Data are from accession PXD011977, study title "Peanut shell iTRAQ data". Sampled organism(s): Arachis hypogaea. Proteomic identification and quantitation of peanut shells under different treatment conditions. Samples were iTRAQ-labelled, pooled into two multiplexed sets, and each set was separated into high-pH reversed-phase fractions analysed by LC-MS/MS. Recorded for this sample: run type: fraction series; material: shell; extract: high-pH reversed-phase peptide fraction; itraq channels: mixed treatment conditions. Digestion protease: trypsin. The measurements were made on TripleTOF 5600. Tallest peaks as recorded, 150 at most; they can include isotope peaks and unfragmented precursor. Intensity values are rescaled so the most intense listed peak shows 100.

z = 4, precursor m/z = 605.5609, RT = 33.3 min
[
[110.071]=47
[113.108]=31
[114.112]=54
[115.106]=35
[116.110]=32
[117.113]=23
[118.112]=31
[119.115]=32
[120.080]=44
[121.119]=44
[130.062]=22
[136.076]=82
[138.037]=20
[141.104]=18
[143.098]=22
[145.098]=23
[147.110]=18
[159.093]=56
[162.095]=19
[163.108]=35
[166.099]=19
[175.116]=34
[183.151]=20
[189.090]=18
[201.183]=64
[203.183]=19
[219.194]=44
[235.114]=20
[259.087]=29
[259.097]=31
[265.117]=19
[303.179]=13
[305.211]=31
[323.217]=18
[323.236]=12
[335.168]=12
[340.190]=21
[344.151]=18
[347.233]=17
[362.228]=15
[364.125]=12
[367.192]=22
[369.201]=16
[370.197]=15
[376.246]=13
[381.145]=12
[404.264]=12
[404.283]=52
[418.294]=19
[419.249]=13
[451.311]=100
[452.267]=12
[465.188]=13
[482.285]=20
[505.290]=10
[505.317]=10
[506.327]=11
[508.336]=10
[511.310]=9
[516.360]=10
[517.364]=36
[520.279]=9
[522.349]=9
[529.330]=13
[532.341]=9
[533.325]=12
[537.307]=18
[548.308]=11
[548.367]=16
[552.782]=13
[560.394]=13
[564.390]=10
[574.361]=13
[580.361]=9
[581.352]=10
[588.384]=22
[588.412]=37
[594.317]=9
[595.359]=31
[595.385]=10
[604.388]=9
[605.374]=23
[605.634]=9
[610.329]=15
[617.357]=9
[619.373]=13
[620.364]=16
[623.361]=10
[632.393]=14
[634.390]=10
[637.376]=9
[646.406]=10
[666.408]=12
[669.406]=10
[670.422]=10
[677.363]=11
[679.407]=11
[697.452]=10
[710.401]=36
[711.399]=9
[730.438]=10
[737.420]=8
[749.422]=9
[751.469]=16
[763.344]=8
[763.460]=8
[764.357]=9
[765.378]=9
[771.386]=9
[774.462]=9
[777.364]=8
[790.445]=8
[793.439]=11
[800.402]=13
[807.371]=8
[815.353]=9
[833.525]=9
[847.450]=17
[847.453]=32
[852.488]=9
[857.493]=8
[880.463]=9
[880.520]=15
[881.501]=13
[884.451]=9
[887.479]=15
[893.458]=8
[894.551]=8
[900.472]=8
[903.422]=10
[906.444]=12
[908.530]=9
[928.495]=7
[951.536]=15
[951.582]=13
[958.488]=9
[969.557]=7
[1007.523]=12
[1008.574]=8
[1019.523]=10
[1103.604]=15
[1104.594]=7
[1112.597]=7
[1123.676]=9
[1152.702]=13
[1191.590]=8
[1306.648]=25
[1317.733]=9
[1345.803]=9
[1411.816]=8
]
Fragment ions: 110.071 [immonium H] | 113.108 [reporter] | 114.112 [reporter] | 115.106 [reporter] | 116.110 [reporter] | 117.113 [reporter] | 118.112 [reporter] | 119.115 [reporter] | 121.119 [reporter] | 136.076 [immonium Y] | 175.116 [y1] | 305.211 [whole tag] | 369.201 [y3] | 404.283 [b1] | 482.285 [y4] | 517.364 [b2] | 588.412 [b3] | 595.359 [y5] | 710.401 [y6] | 711.399 [y6 isotope] | 751.469 [b4] | 847.453 [y7] | 880.520 [b5]
Top candidate: [+304.2054]-VLAYEYASNGSLHDILHGR [99%]
Precursor error: -18.7 ppm; Share of listed intensity explained: 29%; Measured neutral mass: 2418.214 Da